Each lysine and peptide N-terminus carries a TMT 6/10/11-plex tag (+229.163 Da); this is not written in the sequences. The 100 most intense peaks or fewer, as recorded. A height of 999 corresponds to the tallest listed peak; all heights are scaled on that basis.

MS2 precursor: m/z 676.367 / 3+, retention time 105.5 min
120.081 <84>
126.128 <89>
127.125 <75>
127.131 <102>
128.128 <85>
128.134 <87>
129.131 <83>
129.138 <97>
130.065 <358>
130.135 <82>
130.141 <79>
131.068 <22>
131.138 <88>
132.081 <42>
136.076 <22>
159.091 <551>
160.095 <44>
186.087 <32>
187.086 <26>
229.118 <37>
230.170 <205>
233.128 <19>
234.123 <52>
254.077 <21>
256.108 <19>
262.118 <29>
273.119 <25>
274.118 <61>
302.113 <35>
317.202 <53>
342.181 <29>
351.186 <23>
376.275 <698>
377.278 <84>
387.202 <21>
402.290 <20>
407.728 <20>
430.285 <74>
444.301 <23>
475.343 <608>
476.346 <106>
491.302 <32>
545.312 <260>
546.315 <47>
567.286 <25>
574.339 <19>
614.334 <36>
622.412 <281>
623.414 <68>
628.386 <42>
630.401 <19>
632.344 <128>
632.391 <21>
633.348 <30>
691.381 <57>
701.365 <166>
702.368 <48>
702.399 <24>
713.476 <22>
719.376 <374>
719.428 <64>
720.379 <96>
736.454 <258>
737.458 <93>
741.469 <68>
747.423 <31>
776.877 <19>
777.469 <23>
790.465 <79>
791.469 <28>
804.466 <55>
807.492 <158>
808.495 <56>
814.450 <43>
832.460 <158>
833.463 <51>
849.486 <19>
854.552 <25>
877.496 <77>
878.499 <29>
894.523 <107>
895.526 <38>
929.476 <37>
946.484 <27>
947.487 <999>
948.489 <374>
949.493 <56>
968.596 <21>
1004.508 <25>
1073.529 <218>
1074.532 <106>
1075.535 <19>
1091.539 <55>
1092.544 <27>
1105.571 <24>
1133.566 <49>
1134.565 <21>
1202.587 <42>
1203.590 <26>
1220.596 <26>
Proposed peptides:
1. SIDSSLDWSANFVK (prob. 0.99)
Modified residues: only the fixed ones | Chemical formula: C86[13C]8H145N19[15N]2O28 | Theoretical neutral mass: 2026.0777 Da | Share of listed intensity explained: 84% | Stretches of unproven order: none
Fragment matches: 120.081 -> F immonium, 126.128 -> reporter, 127.125 -> reporter, 127.131 -> reporter, 128.128 -> reporter, 128.134 -> reporter, 129.131 -> reporter, 129.138 -> reporter, 130.135 -> reporter, 130.141 -> reporter, 131.138 -> reporter, 159.091 -> W immonium, 160.095 -> W immonium iso1, 186.087 -> AN internal, 229.118 -> ID internal, 230.170 -> whole tag, 234.123 -> NF-CO internal, 256.108 -> WS-H2O internal, 262.118 -> NF internal, 273.119 -> SAN internal, 274.118 -> WS internal, 302.113 -> DW internal, 317.202 -> b1, 376.275 -> y1, 377.278 -> y1 iso1, 402.290 -> a2, 430.285 -> b2, 475.343 -> y2, 476.346 -> y2 iso1, 545.312 -> b3, 546.315 -> b3 iso1, 614.334 -> b4-H2O, 622.412 -> y3, 623.414 -> y3 iso1, 632.344 -> b4, 633.348 -> b4 iso1, 691.381 -> a5, 701.365 -> b5-H2O, 702.368 -> b5-H2O iso1, 719.376 -> b5, 719.428 -> y4-NH3, 720.379 -> b5 iso1, 736.454 -> y4, 737.458 -> y4 iso1, 790.465 -> y5-NH3, 791.469 -> y5-NH3 iso1, 804.466 -> a6, 807.492 -> y5, 808.495 -> y5 iso1, 814.450 -> b6-H2O, 832.460 -> b6, 833.463 -> b6 iso1, 877.496 -> y6-NH3, 878.499 -> y6-NH3 iso1, 894.523 -> y6, 895.526 -> y6 iso1, 929.476 -> b7-H2O, 947.487 -> b7, 948.489 -> b7 iso1, 949.493 -> b7 iso2, 1105.571 -> a8, 1133.566 -> b8, 1134.565 -> b8 iso1, 1202.587 -> b9-H2O, 1203.590 -> b9-H2O iso1, 1220.596 -> b9

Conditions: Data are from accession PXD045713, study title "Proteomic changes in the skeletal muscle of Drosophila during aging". The sample was prepared from Drosophila melanogaster. Conditions of this sample: run type: fraction series; strain: w1118; material: thorax (skeletal muscle), male; mixed conditions: age 1 week and 8 weeks; fraction: 3. Enzymatic digestion was performed using trypsin. How were the spectra acquired? On Orbitrap Fusion, using HCD.